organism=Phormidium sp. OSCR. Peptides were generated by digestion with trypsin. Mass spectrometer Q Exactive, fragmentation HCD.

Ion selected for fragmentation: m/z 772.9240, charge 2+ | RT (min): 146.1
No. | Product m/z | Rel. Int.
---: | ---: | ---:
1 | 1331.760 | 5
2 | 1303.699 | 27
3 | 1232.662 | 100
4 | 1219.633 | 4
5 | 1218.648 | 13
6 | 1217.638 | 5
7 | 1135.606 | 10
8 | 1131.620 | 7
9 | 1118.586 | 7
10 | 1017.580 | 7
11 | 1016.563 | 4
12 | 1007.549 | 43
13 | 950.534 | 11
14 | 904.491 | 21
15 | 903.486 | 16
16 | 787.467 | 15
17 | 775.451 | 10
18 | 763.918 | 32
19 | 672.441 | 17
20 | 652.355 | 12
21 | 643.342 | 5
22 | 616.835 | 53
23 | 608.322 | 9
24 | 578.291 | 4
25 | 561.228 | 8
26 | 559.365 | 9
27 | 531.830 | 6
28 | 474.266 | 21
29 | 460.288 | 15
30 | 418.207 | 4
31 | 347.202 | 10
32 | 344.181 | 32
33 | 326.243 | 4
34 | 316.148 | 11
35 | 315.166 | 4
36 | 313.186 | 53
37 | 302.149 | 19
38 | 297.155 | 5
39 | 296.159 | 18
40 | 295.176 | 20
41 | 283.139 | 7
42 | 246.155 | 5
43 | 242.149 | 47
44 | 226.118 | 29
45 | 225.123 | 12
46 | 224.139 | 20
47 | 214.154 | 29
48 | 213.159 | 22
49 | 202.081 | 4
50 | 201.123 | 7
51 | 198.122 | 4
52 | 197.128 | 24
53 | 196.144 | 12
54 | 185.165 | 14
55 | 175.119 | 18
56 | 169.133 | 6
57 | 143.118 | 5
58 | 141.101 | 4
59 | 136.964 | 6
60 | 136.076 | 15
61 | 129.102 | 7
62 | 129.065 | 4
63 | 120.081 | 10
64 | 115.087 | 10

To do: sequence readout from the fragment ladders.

Converting the precursor at m/z 772.9240 (2+) to neutral mass gives 1543.833 Da.

y ions read from the C-terminal end; the starting point is water plus a proton (19.018):
y1 175.119: +156.101 = R
y2 246.155: +71.036 = A
y3 347.202: +101.047 = T
y4 460.288: +113.086 = L/I
y6 672.441: +212.153 = possibly L/I + V (order not shown)
y7 787.467: +115.026 = D
y8 950.534: +163.067 = Y
y9 1007.549: +57.015 = G
y10 1135.606: +128.057 = Q
y11 1232.662: +97.056 = P
y12 1303.699: +71.037 = A
Subtract the last y ion from the whole peptide (MH+): 241.14 = possibly L/I + Q (order not shown)

Here is the b series, read from the N-terminus and starting from a proton (1.007):
b2 242.149: +241.142 = possibly L/I + Q (order not shown)
b3 313.186: +71.037 = A

Together the steps give (241.142 Da)APQGYD(212.153 Da)LTAR, with each open stretch written as its mass. I and L are not distinguished.

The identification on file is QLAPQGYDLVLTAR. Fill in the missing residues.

Gap 241.142 -> QL (241.143)
Gap 212.153 -> LV (212.152)
The whole peptide comes to 1543.836 Da, against 1543.833 measured.

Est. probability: 0.99
Interpreted peaks: y1 = 175.119, y2 = 246.155, y3 = 347.202, y4 = 460.288, y6 = 672.441, y7 = 787.467, y8 = 950.534, y9 = 1007.549, y10 = 1135.606, y11 = 1232.662, y11^2 = 616.835, y12 = 1303.699, y12^2 = 652.355, b2 = 242.149, b3 = 313.186, y10-NH3 = 1118.586, y11-NH3^2 = 608.322, y12-H2O^2 = 643.342, b2-H2O = 224.139, b2-NH3 = 225.123, b3-H2O = 295.176, b3-NH3 = 296.159, b6-NH3 = 578.291, a2 = 214.154, precursor-H2O^2 = 763.918, int(LV-CO) = 185.165, int(PQ-CO) = 198.122, int(LV) = 213.159, int(PQ) = 226.118, int(PQG) = 283.139, int(APQ) = 297.155, int(LVL) = 326.243, int(PQGYD) = 561.228, Y immonium = 136.076